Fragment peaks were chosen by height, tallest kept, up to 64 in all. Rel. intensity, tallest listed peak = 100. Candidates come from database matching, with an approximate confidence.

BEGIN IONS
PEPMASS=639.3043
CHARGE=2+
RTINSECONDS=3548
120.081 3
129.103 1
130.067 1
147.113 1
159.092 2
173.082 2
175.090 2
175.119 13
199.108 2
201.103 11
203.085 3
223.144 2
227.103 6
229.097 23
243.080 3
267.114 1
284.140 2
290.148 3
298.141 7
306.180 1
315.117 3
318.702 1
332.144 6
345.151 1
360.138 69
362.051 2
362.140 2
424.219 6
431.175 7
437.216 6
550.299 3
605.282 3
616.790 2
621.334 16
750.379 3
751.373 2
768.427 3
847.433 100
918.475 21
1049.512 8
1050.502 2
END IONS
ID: [Acetyl]-WMAPEALFDR, firm
PTMs: acetylation on the N-terminus
Molecular formula: C59H84N14O16S
Matched intensity: 90%
Observed mass: 1276.594 Da
Fragment matches:
847.433: y7
360.138: b2
229.097: b1
918.475: y8
621.334: y5
175.119: y1
201.103: a1
1049.512: y9
431.175: b3
298.141: internal APE
332.144: a2
437.216: y3
227.103: internal PE
424.219: y7^2
750.379: y6
120.081: Imm-F
550.299: y4
290.148: y2
203.085: internal MA
159.092: Imm-W
175.090: internal MA-28
199.108: internal PE-28

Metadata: The sample was sourced from Homo sapiens. The digesting enzyme was trypsin. Fragmented by HCD.